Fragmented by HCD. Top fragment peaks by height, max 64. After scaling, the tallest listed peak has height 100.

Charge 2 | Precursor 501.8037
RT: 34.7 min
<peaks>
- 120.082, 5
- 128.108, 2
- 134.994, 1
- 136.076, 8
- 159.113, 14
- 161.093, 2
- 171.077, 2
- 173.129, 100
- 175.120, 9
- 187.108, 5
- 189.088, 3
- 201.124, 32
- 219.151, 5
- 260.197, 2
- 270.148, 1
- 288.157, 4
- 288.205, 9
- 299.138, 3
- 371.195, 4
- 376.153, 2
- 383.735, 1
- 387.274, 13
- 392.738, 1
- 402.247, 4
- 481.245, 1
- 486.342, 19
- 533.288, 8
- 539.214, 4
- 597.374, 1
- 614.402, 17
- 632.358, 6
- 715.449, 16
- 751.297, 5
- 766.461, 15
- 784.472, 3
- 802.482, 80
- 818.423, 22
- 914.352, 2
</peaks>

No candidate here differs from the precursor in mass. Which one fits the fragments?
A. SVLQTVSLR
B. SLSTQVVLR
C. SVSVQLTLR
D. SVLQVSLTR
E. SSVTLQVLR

Candidate B. How many b and y ions does each candidate match? 3 for A, 9 for B, 3 for C, 2 for D and 3 for E.

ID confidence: 99%
Matched peaks:
y1	175.12
y2	288.21
y3	387.27
y4	486.34
y5	614.40
y6	715.45
y7	802.48
b2	201.12
b3	288.16
y5-NH3	597.37
y7-H2O	784.47
y7-H2O++	392.74
b3-H2O	270.15
b4-H2O	371.20
a2	173.13
int ST-CO	161.09
int ST-H2O	171.08
int ST	189.09